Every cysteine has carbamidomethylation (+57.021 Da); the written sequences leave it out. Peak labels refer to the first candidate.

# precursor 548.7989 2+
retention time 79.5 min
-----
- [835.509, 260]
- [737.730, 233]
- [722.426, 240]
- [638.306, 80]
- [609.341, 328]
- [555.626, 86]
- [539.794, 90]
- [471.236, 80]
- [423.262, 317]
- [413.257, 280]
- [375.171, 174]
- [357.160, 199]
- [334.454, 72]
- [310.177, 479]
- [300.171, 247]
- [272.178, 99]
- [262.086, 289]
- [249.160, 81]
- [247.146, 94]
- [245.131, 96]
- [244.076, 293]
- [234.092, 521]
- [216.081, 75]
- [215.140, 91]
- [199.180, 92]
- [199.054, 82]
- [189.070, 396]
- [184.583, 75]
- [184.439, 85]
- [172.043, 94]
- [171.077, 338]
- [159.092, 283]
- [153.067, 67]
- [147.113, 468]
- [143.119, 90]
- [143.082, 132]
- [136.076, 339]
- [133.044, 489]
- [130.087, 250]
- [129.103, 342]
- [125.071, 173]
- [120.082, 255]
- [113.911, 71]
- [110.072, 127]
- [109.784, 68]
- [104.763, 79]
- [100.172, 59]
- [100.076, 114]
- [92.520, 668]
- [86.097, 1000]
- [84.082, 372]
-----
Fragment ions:
y1 147.11
y2 310.18
y3 423.26
y4 609.34
y5 722.43
y6 835.51
b2 262.09
b3 375.17
y1-H2O 129.10
y1-NH3 130.09
b2-H2O 244.08
b3-H2O 357.16
a1 133.04
a2 234.09
prec-H2O^2+ 539.79
int(TL) 215.14
int(LW-CO) 272.18
int(LW) 300.17
int(LLW) 413.26
immonium K-NH3 84.08
immonium L/I 86.10
immonium Y 136.08
immonium W 159.09
Best match: CTLLWLYK, high
Modified residues: only the fixed ones | Monoisotopic mass: 1095.5787 Da | Mass error: +4.2 ppm | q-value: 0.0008 | Neutral mass: 1095.583 Da | Order taken from the database: C1-T2

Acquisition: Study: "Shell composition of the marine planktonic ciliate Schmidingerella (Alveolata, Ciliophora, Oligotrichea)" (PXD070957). The study identifies the proteins that make up the shell of the tintinnid ciliate Schmidingerella. Shells from a monoclonal culture were digested with different proteases, and the peptides were sequenced de novo by tandem MS and matched to a single-cell transcriptome-derived reference proteome. Digest samples differ only in the protease used, with no biological replication. Conditions of this sample: organism: Schmidingerella; strain: SPMC 176; material: shells; medium: artificial seawater with f/2 medium, fed Heterocapsa triquetra and Isochrysis galbana; extract: proteinase K then trypsin digest. Digestion: trypsin. The peptide ions were fragmented by HCD; the mass spectrometer was Q Exactive.